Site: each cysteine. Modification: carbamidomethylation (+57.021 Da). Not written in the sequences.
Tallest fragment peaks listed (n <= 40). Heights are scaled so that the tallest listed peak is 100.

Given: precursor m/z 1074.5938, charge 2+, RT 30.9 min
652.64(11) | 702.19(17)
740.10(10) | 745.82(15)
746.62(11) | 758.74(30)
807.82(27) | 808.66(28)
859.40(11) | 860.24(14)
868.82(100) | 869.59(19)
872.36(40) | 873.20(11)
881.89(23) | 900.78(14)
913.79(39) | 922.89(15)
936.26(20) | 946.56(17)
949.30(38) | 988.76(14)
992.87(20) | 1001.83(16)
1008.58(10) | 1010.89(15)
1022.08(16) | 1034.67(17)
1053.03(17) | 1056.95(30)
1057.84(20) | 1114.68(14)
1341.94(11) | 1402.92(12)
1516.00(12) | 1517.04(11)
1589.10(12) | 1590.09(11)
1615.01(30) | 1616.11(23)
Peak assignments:
b13^2+ or b7-18 652.64
b14^2+ 702.19
y14^2+ 740.10
b15^2+ 758.74
y17^2+ 868.82
b17^2+ 872.36
b18-18^2+ 913.79
b18^2+ 922.89
y9 946.56
b19-18^2+ 949.30
b20^2+ 1001.83
b10 1034.67
y11 or b11-17 1114.68
y13 1341.94
b14 1402.92
b15 1516.00
b15 isotope 1517.04
b16 1615.01
b16 isotope 1616.11
ID: (+26)-VTADSGIHARPATVLVQTASK (0.80); another sequence or form (0.20)

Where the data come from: The origin of the sample is Bacillus subtilis subsp. subtilis str. 168. The sample: strain: 168 trp+; material: cells (intracellular proteins); extract: Lys-C digest; method: LTQ Orbitrap Elite, CID. Fragmentation was done with CID. Low-resolution MS/MS; allow 0.5 m/z on fragment masses.